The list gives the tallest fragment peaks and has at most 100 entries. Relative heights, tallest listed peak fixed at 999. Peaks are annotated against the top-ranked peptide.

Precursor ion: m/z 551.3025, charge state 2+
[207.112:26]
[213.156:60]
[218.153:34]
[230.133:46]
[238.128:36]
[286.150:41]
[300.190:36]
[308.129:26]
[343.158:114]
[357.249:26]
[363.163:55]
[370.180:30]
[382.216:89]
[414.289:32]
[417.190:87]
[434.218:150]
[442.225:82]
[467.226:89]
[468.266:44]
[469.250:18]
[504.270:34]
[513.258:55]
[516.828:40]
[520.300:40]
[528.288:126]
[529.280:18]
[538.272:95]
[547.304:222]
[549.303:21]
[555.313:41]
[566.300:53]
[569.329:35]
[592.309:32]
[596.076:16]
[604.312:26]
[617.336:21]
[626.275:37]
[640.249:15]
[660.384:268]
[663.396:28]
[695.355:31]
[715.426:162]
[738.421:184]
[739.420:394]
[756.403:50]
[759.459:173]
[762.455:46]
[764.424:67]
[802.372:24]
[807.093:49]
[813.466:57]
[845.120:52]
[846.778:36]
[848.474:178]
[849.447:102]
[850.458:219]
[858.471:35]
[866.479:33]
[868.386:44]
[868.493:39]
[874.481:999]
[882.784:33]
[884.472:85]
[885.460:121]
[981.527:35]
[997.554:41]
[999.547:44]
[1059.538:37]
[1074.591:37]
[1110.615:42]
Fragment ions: {"y(3) +MQR": 434.218, "y(4) +L": 547.304, "y(5) +I": 660.384, "y(6) +V": 759.459, "y(7) +D": 874.481, "b(3) +NID": 343.158, "b(4) +V": 442.225, "b(5) +I": 555.313, "y(2)-NH3": 286.150, "y(3)-NH3": 417.190}
Candidate: NIDVILMQR
Posterior probability: 90%
Modified residues: none
Elemental formula: C47H84N14O14S
Calculated mass: 1100.6012 Da
Mass error: -9.8 ppm
Cleavages seen: 5 of 8
Observed mass: 1100.590 Da
Residues whose order the peaks leave open: N1-I2, M7-R9

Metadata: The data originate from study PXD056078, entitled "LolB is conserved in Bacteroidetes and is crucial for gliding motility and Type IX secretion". Sampled organism(s): Flavobacterium johnsoniae. The sample was digested using trypsin. Recorded on timsTOF Pro.